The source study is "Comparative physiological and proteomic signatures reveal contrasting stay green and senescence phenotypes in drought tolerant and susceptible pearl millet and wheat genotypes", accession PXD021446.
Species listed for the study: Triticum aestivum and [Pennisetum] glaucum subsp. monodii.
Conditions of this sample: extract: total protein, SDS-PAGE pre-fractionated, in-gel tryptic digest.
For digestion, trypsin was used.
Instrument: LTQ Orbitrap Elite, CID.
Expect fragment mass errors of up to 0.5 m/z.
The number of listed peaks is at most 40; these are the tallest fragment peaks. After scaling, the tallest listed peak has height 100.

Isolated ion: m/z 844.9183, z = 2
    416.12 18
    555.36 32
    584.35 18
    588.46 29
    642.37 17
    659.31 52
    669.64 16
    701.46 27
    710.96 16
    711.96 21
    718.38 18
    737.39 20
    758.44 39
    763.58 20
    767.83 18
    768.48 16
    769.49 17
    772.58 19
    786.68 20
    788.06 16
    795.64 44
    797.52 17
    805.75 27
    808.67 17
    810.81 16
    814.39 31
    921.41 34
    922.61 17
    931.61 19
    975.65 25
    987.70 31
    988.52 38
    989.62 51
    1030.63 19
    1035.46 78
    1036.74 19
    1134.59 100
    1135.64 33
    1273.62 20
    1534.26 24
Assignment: VPSDGVVNYVAGDLFH, secure
Molecular formula: C77H113N19O24
Precursor error: +0.9 ppm
Backbone bonds with an ion: 8 of 15
Measured neutral mass: 1687.822 Da
Fragment ions:
    416.12 18 <y3>
    555.36 32 <b6>
    584.35 18 <?>
    588.46 29 <y5>
    642.37 17 <y6-NH3>
    659.31 52 <y6>
    669.64 16 <?>
    701.46 27 <?>
    710.96 16 <?>
    711.96 21 <?>
    718.38 18 <?>
    737.39 20 <?>
    758.44 39 <y7>
    763.58 20 <?>
    767.83 18 <?>
    768.48 16 <b8>
    769.49 17 <?>
    772.58 19 <?>
    786.68 20 <?>
    788.06 16 <?>
    795.64 44 <y15(2+)>
    797.52 17 <?>
    805.75 27 <?>
    808.67 17 <?>
    810.81 16 <?>
    814.39 31 <?>
    921.41 34 <y8>
    922.61 17 <y8+i>
    931.61 19 <b9>
    975.65 25 <?>
    987.70 31 <?>
    988.52 38 <?>
    989.62 51 <?>
    1030.63 19 <b10>
    1035.46 78 <y9>
    1036.74 19 <?>
    1134.59 100 <y10>
    1135.64 33 <y10+i>
    1273.62 20 <b13>
    1534.26 24 <?>